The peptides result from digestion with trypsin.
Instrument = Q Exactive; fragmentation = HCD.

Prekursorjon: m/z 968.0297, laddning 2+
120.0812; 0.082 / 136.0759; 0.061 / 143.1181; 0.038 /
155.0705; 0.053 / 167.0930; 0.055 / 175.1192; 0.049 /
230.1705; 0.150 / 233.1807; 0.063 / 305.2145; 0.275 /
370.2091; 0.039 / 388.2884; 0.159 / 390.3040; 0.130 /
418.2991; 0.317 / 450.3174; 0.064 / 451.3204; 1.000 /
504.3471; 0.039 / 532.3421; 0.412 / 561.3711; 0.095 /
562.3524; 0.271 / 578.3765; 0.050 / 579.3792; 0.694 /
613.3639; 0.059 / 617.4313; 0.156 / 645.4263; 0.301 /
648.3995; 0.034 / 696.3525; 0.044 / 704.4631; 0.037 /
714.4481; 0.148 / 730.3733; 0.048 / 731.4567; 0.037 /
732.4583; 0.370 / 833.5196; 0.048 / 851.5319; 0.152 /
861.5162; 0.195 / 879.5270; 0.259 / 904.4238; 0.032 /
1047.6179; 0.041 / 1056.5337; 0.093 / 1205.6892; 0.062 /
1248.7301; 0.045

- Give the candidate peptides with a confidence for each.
  [TMTpro]-LNISFPATGC[Trioxidation]QK[TMTpro]
How sure: 90%

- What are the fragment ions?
  120.0812 [immonium F]; 305.2145 [intact tag]; 390.3040 [a1]; 418.2991 [b1]; 451.3204 [y1]; 504.3471 [a2]; 532.3421 [b2]; 561.3711 [y2-H2O]; 562.3524 [y2-NH3]; 579.3792 [y2]; 617.4313 [a3]; 645.4263 [b3]; 704.4631 [a4]; 714.4481 [b4-H2O]; 730.3733 [y3]; 732.4583 [b4]; 851.5319 [a5]; 861.5162 [b5-H2O]; 879.5270 [b5]; 1047.6179 [b7]; 1056.5337 [y7]; 1205.6892 [b9]

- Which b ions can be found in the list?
  b1, b2, b3, b4, b5, b7 and b9.